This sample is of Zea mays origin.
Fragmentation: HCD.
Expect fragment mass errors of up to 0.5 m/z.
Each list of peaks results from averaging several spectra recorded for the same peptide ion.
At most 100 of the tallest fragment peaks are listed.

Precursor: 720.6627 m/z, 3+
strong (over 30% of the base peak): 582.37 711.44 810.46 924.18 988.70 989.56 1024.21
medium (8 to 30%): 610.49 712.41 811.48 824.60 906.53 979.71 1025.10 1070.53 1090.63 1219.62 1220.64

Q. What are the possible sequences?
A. LAEQAERYEEMVEFMER
Confidence in the match: confident
Lower-ranked matches: none close

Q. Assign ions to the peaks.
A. 988.70 -> y15 2+ | 1024.21 -> y16 2+ | 924.18 -> y14 2+ | 711.44 -> y5 | 582.37 -> y4 | 810.46 -> y6 | 824.60 -> y12 2+ | 1219.62 -> b10 | 979.71 -> y15-H2O 2+ | 712.41 -> y5 13C | 1070.53 -> y8 | 610.49 -> b10 2+ | 811.48 -> y6 13C | 1220.64 -> b10 13C | 1090.63 -> b9